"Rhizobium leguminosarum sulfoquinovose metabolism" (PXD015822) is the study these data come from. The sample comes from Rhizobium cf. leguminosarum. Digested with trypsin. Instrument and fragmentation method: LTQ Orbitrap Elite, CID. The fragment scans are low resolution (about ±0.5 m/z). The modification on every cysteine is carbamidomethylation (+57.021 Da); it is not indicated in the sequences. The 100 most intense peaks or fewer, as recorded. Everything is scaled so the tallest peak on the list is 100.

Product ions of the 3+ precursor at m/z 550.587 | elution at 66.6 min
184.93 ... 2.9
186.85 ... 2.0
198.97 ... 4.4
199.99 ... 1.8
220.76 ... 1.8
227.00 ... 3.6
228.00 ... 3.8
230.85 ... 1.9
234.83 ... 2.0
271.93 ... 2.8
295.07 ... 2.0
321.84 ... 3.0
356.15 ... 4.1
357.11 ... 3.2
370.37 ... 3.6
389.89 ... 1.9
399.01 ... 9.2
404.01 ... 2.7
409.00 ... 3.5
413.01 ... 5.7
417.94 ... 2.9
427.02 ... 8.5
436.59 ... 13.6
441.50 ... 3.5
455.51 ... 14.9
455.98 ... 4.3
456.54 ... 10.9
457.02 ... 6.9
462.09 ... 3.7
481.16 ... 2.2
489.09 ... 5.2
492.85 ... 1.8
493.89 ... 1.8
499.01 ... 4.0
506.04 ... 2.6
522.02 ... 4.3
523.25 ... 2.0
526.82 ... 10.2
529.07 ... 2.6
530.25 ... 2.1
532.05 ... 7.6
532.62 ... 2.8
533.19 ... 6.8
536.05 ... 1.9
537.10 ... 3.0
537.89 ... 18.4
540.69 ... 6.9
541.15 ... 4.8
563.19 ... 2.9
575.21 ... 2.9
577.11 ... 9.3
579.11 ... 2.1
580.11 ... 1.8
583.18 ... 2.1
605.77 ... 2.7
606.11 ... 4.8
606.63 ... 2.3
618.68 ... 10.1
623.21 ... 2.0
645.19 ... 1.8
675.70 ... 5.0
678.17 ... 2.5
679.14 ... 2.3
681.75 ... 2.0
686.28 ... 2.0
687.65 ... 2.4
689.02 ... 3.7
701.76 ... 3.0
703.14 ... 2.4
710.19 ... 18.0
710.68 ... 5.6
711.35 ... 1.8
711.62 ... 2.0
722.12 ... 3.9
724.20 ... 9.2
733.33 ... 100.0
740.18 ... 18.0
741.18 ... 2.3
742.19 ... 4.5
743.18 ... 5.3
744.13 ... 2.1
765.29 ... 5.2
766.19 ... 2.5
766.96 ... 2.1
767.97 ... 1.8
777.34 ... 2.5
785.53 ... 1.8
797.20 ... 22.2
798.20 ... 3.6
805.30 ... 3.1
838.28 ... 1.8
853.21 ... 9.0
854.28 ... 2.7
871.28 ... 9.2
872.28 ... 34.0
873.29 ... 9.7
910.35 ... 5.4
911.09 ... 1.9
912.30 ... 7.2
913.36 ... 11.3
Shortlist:
* DN[Deamidated]GMHALIGYDDLSK (0.95)
Mods: deamidation on N2; Chemical formula: C70H108N18O26S; Intensity explained: 20%; Backbone bonds with an ion: 5 of 14; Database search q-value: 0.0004; Observed mass: 1648.739 Da; Residues the ladder does not order: D1-N2, M4-I8, G9-Y10, D12-K15
Matched peaks:
mz,ion
399.01,y7 2+
427.02,b8 2+
455.51,y8 2+ or b9 2+
462.09,y4
537.10,b10 2+
577.11,y5
681.75,y12 2+
710.19,y13 2+
740.18,y6 or b7
797.20,y7
798.20,y7 iso1
853.21,b8
854.28,b8 iso1